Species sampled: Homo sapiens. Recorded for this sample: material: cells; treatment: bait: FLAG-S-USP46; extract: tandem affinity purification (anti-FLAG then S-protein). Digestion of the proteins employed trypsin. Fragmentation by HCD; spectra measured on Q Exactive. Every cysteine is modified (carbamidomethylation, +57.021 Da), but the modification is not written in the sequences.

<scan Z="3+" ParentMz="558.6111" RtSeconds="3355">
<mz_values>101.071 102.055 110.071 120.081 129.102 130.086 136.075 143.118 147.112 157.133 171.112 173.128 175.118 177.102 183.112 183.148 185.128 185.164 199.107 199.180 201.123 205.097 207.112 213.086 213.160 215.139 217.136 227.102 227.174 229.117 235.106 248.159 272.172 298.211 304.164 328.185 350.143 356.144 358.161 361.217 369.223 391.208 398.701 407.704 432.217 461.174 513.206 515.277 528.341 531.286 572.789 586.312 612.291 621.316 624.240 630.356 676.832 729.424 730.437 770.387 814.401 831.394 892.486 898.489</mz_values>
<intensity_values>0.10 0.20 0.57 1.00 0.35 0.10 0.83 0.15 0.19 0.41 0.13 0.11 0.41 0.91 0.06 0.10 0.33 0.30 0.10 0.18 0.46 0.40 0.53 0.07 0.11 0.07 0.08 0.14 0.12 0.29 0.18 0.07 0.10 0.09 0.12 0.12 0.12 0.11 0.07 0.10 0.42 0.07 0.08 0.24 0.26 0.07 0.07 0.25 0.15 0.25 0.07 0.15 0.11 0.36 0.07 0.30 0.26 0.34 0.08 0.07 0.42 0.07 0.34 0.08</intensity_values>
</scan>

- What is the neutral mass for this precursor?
  First m/z − 1.00728, then × 3: 1672.811 Da.

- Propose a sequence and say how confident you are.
  GFVEPDHYVVVGAQ(+0.98)R
Estimated probability: 90%

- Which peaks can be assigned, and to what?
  {"immonium E": 102.06, "immonium H": 110.07, "immonium F": 120.08, "immonium Y": 136.08, "y1": 175.12, "a2": 177.10, "int(EP-CO)": 199.11, "int(VE-CO)": 201.12, "b2": 205.10, "int(PD)": 213.09, "int(EP)": 227.10, "int(VE)": 229.12, "int(VVV)": 298.21, "b3": 304.16, "int(PDH)": 350.14, "y4": 432.22, "int(PDHY)": 513.21, "y9++": 515.28, "y5": 531.29, "y10++": 572.79, "y11++": 621.32, "y6": 630.36, "b13-H2O++": 676.83, "y7": 729.42, "y8": 892.49}

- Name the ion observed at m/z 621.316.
  Identity of m/z 621.316: y11++ - the last 11 residues (PDHYVVVGAQR), charge 2+.

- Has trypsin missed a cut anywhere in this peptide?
  No.